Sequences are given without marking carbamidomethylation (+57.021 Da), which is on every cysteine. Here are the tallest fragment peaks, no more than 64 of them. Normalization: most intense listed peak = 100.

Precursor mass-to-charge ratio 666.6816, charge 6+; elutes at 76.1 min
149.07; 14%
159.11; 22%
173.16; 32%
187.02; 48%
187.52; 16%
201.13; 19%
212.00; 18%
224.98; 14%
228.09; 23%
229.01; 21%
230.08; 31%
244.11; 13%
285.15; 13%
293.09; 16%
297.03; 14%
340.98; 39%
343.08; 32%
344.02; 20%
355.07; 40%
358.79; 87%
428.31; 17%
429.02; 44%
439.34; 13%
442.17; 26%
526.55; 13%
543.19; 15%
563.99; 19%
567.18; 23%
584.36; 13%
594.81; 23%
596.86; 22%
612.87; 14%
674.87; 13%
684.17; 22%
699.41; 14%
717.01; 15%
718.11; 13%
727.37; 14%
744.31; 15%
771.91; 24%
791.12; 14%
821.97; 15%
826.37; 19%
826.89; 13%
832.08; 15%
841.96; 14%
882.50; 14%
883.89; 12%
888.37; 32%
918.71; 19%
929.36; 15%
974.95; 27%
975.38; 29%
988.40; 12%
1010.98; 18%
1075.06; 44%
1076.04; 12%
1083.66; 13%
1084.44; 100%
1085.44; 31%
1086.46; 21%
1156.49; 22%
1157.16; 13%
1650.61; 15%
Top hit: (carb)-AISNNEADAVTLDGGLVYEAGLKPNNLKPVVAEFHGTK (prob. 40%)
Precursor neutral mass: 3994.046 Da
Peak labels: b2 at 228.09, y2-H2O at 230.08, b3-H2O at 297.03, b4 at 429.02, y4 at 442.17, b5 at 543.19, y20³⁺ at 717.01, y8 at 888.37, y26³⁺ at 918.71, b9 at 929.36, y18²⁺ at 974.95, b19²⁺ at 988.40, y19²⁺ at 1010.98, y20²⁺ at 1075.06, y10 at 1084.44, y10 isotope at 1085.44, y21²⁺ at 1156.49

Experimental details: The proteins were cleaved with trypsin. These are HCD spectra. Fragment masses are of low resolution, good to about 0.5 m/z.